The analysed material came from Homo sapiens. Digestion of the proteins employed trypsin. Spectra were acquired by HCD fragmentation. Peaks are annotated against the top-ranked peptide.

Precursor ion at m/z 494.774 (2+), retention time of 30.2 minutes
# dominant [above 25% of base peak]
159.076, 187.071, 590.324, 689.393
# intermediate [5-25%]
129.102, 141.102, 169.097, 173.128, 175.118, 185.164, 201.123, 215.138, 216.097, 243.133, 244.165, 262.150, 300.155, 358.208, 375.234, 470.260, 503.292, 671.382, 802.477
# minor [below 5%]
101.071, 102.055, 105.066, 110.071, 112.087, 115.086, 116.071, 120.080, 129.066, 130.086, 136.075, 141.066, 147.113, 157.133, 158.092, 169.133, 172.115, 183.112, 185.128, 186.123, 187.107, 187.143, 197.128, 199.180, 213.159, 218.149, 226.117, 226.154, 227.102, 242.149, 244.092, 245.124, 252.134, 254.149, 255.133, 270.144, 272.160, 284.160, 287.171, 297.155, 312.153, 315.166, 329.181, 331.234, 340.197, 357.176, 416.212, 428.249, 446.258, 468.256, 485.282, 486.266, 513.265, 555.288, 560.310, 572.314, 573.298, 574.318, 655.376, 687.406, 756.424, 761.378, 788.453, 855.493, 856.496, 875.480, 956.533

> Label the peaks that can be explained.
- 175.118: y1
- 262.150: y2
- 375.234: y3
- 503.292: y4
- 590.324: y5
- 689.393: y6
- 802.477: y7
- 187.071: b2
- 300.155: b3
- 158.092: y1-NH3
- 245.124: y2-NH3
- 358.208: y3-NH3
- 485.282: y4-H2O
- 572.314: y5-H2O
- 573.298: y5-NH3
- 671.382: y6-H2O
- 159.076: a2
- 272.160: a3
- 157.133: int. AL-CO
- 169.097: int. VS-H2O
- 173.128: int. LS-CO
- 183.112: int. LS-H2O
- 185.128: int. AL
- 185.164: int. LV-CO
- 187.107: int. VS
- 201.123: int. LS
- 213.159: int. LV
- 216.097: int. SQ
- 242.149: int. QL
- 297.155: int. VSQ-H2O
- 315.166: int. VSQ
- 329.181: int. SQL
- 416.212: int. SQLS
- 428.249: int. LVSQ
- 101.071: Imm-Q
- 112.087: Imm-R-NH3

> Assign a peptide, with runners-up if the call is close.
* DALVSQLSR	0.99

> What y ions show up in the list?
y1, y2, y3, y4, y5, y6 and y7.

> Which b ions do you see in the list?
b2 and b3.

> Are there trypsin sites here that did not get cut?
No missed cleavages.

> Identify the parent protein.
Myosin-8 (MYH8, P13535), residues 1298 to 1306.